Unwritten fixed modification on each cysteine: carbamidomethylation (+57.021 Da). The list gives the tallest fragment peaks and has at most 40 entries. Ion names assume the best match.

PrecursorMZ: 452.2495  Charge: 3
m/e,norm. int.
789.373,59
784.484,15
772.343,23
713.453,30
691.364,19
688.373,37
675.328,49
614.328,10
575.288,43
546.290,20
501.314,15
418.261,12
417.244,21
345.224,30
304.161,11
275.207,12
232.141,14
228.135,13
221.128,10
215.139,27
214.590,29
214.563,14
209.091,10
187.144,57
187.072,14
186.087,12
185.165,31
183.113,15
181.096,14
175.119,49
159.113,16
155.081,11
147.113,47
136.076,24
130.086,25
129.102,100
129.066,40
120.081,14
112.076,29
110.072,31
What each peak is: y1 at 147.113, y2 at 275.207, y6 at 713.453, y7 at 784.484, b2 at 129.066, y1-H2O at 129.102, y1-NH3 at 130.086
Plausible peptides:
1. GAAGEGQAPELVKK: 90%
Mods: none
Calculated monoisotopic mass: 1353.7252 Da
Explained intensity: 26%
Backbone bonds with an ion: 5 of 13
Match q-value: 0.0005
Organism: Mus musculus
Specificity: one end was not made by the enzyme
Residues whose order the peaks leave open: G1-A2, A3-Q7, P9-V12

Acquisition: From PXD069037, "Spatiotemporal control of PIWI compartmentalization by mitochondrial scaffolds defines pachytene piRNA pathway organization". The origin of the sample is Mus musculus. Sample conditions: material: testis; genotype: wild type; time: adult; extract: immunoprecipitate. The peptides come from proteins digested with trypsin. Measurements were performed with Q Exactive as the instrument. The peak lists were processed by MaxQuant, which moves fragments of known charge to their 1+ m/z.